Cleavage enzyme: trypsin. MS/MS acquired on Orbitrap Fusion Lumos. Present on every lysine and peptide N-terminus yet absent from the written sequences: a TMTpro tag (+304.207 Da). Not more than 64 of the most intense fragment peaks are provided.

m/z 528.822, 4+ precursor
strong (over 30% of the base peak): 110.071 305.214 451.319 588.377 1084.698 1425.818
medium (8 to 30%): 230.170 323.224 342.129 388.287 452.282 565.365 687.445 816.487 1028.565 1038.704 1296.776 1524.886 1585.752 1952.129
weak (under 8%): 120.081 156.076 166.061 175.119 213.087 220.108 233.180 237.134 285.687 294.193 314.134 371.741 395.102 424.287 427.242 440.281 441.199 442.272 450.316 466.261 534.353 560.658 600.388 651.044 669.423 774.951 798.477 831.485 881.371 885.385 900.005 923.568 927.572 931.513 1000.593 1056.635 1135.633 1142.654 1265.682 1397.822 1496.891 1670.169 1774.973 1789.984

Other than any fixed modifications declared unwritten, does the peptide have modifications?
Yes. To be listed: deamidation on N6.

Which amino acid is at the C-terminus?
It is lysine (K).

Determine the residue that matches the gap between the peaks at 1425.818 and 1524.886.
The separation is 99.068, consistent with valine (V) at residue mass 99.068.

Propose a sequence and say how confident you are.
1. FISKPN[+0.9840]EVHK (confident)

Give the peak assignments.
451.319 y_1; 588.377 y_2; 687.445 y_3; 816.487 y_4; 931.513 y_5; 466.261 y_5++; 1028.565 y_6; 452.282 b_1; 565.365 b_2; 1084.698 b_4; 1296.776 b_6; 1425.818 b_7; 1524.886 b_8; 798.477 y_4-H2O; 424.287 a_1; 1397.822 a_7; 1496.891 a_8; 1056.635 p++; 213.087 internal-PN[+0.9840]; 237.134 internal-VH; 342.129 internal-PN[+0.9840]E; 441.199 internal-PN[+0.9840]EV; 110.071 immonium H; 120.081 immonium F; 305.214 whole tag

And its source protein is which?
Immunoglobulin heavy constant mu (Ighm, P01872), residues 318 to 327.